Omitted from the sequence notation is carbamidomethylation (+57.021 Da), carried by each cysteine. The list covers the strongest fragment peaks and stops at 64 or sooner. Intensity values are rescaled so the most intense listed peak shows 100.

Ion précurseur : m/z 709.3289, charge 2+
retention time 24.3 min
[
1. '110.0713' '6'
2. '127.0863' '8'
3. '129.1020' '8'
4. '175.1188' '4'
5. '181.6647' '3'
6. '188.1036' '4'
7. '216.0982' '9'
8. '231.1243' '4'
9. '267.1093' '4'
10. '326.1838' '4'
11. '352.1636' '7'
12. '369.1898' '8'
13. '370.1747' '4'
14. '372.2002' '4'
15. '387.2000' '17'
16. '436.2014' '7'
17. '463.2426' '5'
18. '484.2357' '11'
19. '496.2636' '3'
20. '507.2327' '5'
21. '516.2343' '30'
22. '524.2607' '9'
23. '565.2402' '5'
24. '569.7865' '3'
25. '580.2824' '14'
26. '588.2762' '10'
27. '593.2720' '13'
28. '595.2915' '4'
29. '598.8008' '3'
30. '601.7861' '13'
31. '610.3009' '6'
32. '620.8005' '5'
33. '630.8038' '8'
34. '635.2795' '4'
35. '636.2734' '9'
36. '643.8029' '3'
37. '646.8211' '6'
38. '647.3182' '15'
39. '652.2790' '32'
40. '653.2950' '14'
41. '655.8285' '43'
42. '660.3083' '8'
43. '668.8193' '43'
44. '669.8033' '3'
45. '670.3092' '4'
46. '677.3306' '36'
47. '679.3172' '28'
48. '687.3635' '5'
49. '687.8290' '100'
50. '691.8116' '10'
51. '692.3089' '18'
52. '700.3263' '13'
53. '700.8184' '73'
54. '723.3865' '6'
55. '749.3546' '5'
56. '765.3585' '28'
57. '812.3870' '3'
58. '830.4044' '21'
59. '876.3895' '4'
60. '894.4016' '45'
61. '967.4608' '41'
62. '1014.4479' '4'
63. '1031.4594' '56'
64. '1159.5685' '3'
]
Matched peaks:
175.1188,y1+
436.2014,y3+
565.2402,y4+
652.2790,y5+
765.3585,y6+
894.4016,y7+
1031.4594,y8+
516.2343,y8++
601.7861,y9++
216.0982,b2+
387.2000,b3+
524.2607,b4+
653.2950,b5+
372.2002,y3-CH4SO+
588.2762,y5-CH4SO+
830.4044,y7-CH4SO+
876.3895,y7-H2O+
967.4608,y8-CH4SO+
1014.4479,y8-NH3+
484.2357,y8-CH4SO++
569.7865,y9-CH4SO++
593.2720,y9-NH3++
643.8029,y10-NH3++
369.1898,b3-H2O+
370.1747,b3-NH3+
507.2327,b4-NH3+
636.2734,b5-NH3+
749.3546,b6-NH3+
188.1036,a2+
496.2636,a4+
677.3306,precursor-CH4SO++
700.3263,precursor-H2O++
700.8184,precursor-NH3++
267.1093,internal HE
110.0713,immonium H
Best match: NTK[Carbamyl]HEISEM[Oxidation]NR
Certainty: 0.85
Mass error: +1.2 ppm; Intensity explained: 59%; Backbone bonds with an ion: 8 of 10; From protein: Keratin, type II cytoskeletal 5 (KRT5, P13647); Observed mass: 1416.643 Da

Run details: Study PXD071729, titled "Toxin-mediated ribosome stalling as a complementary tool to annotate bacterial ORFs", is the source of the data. Sample: Mycobacterium tuberculosis H37Rv. The protease here was trypsin. Instrument = Orbitrap Eclipse.